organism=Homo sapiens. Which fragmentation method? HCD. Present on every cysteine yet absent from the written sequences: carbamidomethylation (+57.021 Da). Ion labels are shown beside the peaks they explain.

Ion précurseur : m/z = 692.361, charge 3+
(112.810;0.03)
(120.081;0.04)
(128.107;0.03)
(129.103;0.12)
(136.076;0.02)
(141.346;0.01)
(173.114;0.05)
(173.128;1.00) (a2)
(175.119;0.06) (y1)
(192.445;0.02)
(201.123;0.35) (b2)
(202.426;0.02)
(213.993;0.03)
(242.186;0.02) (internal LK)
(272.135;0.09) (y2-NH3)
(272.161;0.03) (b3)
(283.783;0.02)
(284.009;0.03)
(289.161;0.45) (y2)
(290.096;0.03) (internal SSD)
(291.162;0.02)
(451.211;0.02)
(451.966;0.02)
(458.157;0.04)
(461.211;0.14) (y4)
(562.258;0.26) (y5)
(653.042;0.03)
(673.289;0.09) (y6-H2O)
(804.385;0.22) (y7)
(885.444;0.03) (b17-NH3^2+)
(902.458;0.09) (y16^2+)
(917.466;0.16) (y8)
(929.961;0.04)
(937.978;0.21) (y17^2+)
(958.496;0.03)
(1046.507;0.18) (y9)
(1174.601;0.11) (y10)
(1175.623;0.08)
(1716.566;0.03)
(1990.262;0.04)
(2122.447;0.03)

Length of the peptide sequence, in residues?
Its length is 19 residues.

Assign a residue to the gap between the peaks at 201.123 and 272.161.
They sit 71.038 apart, and that matches alanine (A) (residue mass 71.037).

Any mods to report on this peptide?
No, nothing to report.

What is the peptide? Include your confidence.
1. SLANSSDLLKELLETGDNR, 99%